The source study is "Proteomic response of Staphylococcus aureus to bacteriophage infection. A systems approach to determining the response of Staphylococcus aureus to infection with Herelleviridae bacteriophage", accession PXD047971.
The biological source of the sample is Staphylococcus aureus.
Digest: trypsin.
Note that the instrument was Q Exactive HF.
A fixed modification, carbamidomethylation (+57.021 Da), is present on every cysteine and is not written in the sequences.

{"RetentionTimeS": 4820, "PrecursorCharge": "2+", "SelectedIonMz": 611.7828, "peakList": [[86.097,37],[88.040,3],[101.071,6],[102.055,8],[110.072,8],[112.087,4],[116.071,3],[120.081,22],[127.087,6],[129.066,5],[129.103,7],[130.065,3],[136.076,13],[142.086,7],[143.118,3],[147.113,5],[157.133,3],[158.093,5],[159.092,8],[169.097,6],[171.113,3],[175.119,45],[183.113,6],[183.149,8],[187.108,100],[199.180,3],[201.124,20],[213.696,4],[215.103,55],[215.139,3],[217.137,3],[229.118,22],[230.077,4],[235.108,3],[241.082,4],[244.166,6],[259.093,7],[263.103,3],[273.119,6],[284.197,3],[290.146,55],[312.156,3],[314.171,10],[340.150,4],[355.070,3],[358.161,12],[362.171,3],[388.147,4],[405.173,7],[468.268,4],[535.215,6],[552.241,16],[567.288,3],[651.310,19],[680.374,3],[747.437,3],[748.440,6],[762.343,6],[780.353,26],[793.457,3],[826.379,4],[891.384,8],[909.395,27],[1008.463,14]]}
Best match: DVVEEVFDDR
Posterior probability: 99%
PTMs: none
Formula: C52H79N13O21
Theoretical neutral mass: 1221.5513 Da
Matched intensity: 73%
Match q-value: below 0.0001
Observed mass: 1221.551 Da
Peak labels:
| m/z | ion |
|---|---|
| 187.108 | a2 |
| 215.103 | b2 |
| 290.146 | y2 |
| 175.119 | y1 |
| 909.395 | y7 |
| 780.353 | y6 |
| 229.118 | VE internal |
| 120.081 | imm F |
| 201.124 | VE-CO internal |
| 651.310 | y5 |
| 552.241 | y4 |
| 1008.463 | y8 |
| 358.161 | VEE internal |
| 314.171 | b3 |
| 891.384 | y7-H2O |
| 102.055 | imm E |
| 259.093 | EE internal |
| 405.173 | y3 |
| 273.119 | y2-NH3 |
| 535.215 | y4-NH3 |
| 762.343 | y6-H2O |
| 158.093 | y1-NH3 |
| 112.087 | imm R-NH3 |
| 340.150 | VEE-H2O internal |
| 241.082 | EE-H2O internal |
| 388.147 | y3-NH3 |
| 88.040 | a1 |
| 362.171 | VFD internal |
| 263.103 | FD internal |
| 235.108 | FD-CO internal |